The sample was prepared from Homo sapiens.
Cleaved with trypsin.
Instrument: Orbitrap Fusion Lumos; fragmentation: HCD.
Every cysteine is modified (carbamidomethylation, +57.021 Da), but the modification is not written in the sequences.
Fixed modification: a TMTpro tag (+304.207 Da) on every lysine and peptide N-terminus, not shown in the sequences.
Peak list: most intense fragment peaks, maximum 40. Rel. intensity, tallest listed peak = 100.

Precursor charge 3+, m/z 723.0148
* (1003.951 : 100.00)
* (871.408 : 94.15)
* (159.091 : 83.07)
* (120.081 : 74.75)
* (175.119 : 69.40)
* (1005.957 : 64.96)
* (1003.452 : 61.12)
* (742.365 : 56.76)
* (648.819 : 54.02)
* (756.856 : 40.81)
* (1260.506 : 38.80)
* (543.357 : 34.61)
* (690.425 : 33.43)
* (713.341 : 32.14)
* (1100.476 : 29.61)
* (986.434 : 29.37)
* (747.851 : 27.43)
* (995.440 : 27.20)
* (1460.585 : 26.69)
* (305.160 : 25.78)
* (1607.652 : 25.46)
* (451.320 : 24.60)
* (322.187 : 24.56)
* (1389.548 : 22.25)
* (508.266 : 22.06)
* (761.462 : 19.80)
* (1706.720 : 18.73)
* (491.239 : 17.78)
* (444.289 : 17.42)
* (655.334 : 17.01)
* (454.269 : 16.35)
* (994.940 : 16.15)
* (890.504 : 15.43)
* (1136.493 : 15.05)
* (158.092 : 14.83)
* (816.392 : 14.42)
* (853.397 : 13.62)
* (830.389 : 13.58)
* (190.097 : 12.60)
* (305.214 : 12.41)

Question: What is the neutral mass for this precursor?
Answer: The value is 2166.023 Da, the product of (m/z − 1.00728) and 3.

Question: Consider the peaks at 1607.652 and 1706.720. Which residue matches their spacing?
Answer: Observed 99.068, residue mass 99.068, matched to valine (V).

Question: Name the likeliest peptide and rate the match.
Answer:
  RVFAECNDESFWFR: 0.99

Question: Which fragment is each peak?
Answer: 871.408 [y6], 159.091 [W immonium], 120.081 [F immonium], 175.119 [y1], 742.365 [y5], 648.819 [b8++], 756.856 [b10++], 1260.506 [y9], 543.357 [b2-NH3], 690.425 [b3-NH3], 713.341 [b9++], 1100.476 [y8], 986.434 [y7], 747.851 [b10-H2O++], 1460.585 [y11], 305.160 [y2-NH3], 1607.652 [y12], 322.187 [y2], 1389.548 [y10], 508.266 [y3], 761.462 [b4-NH3], 1706.720 [y13], 491.239 [y3-NH3], 655.334 [y4], 454.269 [b5++], 890.504 [b5-NH3], 158.092 [y1-NH3], 853.397 [y6-H2O], 830.389 [b11++], 305.214 [whole tag]

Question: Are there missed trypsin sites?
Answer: 1 missed: after R1.